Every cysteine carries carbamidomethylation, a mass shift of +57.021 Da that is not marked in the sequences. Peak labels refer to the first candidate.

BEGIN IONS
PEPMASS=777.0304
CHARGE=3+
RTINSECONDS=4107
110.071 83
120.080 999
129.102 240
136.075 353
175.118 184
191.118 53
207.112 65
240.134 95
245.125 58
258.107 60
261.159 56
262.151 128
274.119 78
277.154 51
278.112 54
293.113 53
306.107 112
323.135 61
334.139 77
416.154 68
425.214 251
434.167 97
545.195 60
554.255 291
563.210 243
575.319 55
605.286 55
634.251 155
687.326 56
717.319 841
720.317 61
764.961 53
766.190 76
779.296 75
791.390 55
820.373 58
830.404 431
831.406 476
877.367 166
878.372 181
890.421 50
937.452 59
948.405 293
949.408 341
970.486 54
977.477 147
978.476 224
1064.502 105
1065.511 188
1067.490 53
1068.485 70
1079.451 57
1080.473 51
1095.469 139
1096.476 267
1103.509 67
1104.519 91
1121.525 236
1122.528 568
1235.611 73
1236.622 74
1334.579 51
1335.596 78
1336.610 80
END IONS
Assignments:
- 175.118: y1
- 262.151: y2
- 425.214: y3
- 554.255: y4
- 717.319: y5
- 830.404: y6
- 977.477: y7
- 1064.502: y8
- 1121.525: y9
- 306.107: b2
- 434.167: b3
- 563.210: b4
- 634.251: b5
- 877.367: b7
- 948.405: b8
- 1095.469: b9
- 245.125: y2-17
- 1103.509: y9-18
- 416.154: b3-18
- 545.195: b4-18
- 278.112: a2
- 258.107: int. QE
- 261.159: int. FL
- 277.154: int. LY
- 293.113: int. YE
- 334.139: int. DAF
- 120.080: imm F
- 136.075: imm Y
- 878.372: b7 M+1
- 949.408: b8 M+1
- 1104.519: y9-18 M+1
Candidate: [Formyl]-NYQEAKDAFLGSFLYEYSR
P(correct): 85%
Precursor mass error: -0.2 ppm; Intensity explained: 63%; Cleavages seen: 16 of 18; Source protein: Albumin (ALB, P02769); Protein positions: 341-359; Species: Bos taurus

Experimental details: Species sampled: Mus musculus. The sample: material: keratinocytes; genotype: Cre-inducible TurboID-MAP3K1 transgenic. For digestion, trypsin was used. The spectra come from Orbitrap Eclipse, and fragmentation was by HCD.